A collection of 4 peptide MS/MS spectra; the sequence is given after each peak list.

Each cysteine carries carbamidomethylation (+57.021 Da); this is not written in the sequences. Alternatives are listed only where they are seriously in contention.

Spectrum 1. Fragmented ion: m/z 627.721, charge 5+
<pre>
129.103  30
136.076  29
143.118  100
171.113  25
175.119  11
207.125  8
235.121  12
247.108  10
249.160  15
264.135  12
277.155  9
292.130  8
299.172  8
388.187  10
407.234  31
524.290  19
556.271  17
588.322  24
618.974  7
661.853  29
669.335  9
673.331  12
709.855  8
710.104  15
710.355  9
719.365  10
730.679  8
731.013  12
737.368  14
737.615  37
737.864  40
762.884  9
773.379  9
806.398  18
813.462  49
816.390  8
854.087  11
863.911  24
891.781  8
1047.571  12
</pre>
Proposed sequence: GLQYLLEKGDYKDSSDFGAPHPQVQSVR
Match confidence: high, 99%
Ions assigned: 143.12 = a2 | 813.46 = y7 | 407.23 = y7^2 | 661.85 = y12^2 | 136.08 = immonium Y | 171.11 = b2 | 588.32 = y11^2 | 863.91 = y16^2 | 524.29 = y9^2 | 806.40 = y15^2 | 249.16 = int YL-CO | 673.33 = y18^3 | 235.12 = int PH | 264.14 = int QY-CO | 1047.57 = y9 | 731.01 = y20^3+i | 175.12 = y1 | 854.09 = y23^3 | 719.37 = y13^2 | 710.36 = y13-H2O^2 | 773.38 = y21^3 | 277.16 = int YL | 762.88 = y14^2 | 730.68 = y20^3 | 207.13 = int PH-CO | 292.13 = int QY | 299.17 = b3 | 816.39 = y22^3 | 891.78 = y24^3 | 618.97 = y17^3

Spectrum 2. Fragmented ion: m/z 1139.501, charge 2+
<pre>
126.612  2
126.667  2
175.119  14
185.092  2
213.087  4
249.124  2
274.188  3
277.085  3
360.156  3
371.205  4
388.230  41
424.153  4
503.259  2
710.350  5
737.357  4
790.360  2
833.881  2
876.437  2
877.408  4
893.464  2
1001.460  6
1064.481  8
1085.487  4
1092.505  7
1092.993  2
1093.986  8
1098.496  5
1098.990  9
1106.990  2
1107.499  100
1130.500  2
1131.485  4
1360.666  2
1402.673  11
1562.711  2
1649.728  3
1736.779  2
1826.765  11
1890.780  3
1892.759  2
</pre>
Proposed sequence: M(ox)EFTSSCPNVSERSFDNVR
Match confidence: high, 99%
Ions assigned: 1107.50 = precursor-CH4SO^2 | 388.23 = y3 | 175.12 = y1 | 1826.77 = b16-CH4SO | 1402.67 = y12-NH3 | 1092.51 = y9-NH3 | 1001.46 = y17^2 | 710.35 = y12^2 | 737.36 = y6 | 213.09 = b2-CH4SO | 877.41 = y15^2 | 371.21 = y3-NH3 | 424.15 = b3 | 277.09 = b2 | 360.16 = b3-CH4SO | 274.19 = y2 | 1649.73 = y14-NH3 | 1890.78 = b16 | 1736.78 = y15-NH3 | 1562.71 = y13-NH3 | 1130.50 = precursor-H2O^2 | 893.46 = y7 | 833.88 = y14^2 | 876.44 = y7-NH3 | 503.26 = y4 | 249.12 = int FT | 790.36 = y13^2

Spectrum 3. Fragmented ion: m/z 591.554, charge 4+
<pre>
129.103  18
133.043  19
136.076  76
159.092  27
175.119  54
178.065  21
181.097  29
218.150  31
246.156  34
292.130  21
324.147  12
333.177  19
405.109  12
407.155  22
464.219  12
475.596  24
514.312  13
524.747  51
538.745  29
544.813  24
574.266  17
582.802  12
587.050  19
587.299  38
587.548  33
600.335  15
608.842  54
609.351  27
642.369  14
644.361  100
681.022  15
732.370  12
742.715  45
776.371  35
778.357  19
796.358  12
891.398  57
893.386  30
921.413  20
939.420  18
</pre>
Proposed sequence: HWREWGSHAQTSQIQSIRR
Match confidence: fairly high, 90%
Ions assigned: 644.36 = y11^2 | 175.12 = y1 | 608.84 = y10^2 | 742.72 = y18^3 | 587.30 = precursor-NH3^4 | 587.55 = precursor-NH3^4+i | 538.75 = b8^2 | 159.09 = immonium W | 475.60 = y12^3 | 544.81 = y9^2 | 921.41 = b7-H2O | 587.05 = precursor-H2O^4 | 939.42 = b7 | 574.27 = b9^2 | 600.34 = y10-NH3^2 | 642.37 = y5-NH3 | 514.31 = y4-NH3 | 796.36 = b13^2 | 324.15 = b2
Likely interfering peptide: CQDWGAMDAK, 2+, precursor 591.24. Ions: 218.15 = y2 | 333.18 = y3 | 464.22 = y4 | 778.36 = y7 | 893.39 = y8

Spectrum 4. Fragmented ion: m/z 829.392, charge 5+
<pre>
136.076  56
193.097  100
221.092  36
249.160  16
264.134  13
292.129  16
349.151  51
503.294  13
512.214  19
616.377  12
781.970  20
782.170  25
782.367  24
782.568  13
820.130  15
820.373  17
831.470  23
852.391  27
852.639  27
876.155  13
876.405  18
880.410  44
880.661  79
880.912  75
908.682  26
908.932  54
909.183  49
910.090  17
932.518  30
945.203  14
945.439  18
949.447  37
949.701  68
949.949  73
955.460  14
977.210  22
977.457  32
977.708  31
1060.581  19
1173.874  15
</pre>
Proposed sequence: GYQYILECDHHGGDYKHWREWGSHAQTSQIQSIR
Match confidence: fairly high, 90%
Ions assigned: 193.10 = a2 | 136.08 = immonium Y | 349.15 = b3 | 221.09 = b2 | 932.52 = y8 | 831.47 = y7 | 1060.58 = y9 | 512.21 = b4 | 955.46 = y24^3 | 503.29 = y4 | 616.38 = y5

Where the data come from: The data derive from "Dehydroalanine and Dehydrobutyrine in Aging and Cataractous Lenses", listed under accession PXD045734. The biological source of the sample is Homo sapiens. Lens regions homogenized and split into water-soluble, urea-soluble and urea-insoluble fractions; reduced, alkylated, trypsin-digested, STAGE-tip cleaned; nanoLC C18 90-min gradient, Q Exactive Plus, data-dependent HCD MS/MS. The protease here was trypsin. Fragmentation used: HCD.